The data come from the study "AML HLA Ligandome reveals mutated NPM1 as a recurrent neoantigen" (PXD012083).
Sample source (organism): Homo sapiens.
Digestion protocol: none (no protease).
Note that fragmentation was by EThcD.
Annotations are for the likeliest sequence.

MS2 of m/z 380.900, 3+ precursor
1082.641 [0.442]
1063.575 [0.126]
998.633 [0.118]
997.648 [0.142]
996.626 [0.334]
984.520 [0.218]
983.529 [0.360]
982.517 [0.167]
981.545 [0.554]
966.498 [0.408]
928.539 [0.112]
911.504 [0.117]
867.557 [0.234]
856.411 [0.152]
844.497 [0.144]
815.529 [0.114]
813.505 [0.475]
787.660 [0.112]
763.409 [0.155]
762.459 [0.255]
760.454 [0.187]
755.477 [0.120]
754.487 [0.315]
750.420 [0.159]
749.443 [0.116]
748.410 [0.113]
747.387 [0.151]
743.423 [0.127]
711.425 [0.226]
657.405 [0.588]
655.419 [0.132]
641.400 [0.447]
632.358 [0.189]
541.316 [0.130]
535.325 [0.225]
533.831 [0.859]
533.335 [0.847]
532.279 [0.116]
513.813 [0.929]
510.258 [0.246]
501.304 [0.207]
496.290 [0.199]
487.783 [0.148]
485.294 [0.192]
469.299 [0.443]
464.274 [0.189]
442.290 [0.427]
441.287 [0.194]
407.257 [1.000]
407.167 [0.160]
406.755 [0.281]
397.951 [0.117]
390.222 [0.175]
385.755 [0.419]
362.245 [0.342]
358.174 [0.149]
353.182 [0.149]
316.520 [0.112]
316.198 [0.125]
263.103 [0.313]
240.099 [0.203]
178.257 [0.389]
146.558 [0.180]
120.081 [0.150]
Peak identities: y4 501.304 | y5 657.405 | y6²⁺ 385.755 | y7²⁺ 442.290 | z4 485.294 | z5 641.400 | z6 754.487 | z7 867.557 | c6 813.505 | c6²⁺ 407.257 | c7²⁺ 464.274 | c8²⁺ 513.813 | z8+H 996.626 | b2-H2O 240.099 | b3-H2O 353.182 | b8-H2O²⁺ 496.290
Top candidate: EQILRRNVL - 99%
PTMs: none | Share of listed intensity explained: 37% | Cleavages seen: 7 of 8 | Protein match: Interleukin-4 receptor subunit alpha (IL4R, P24394) | Position in protein: 551-559 | Taxon: Homo sapiens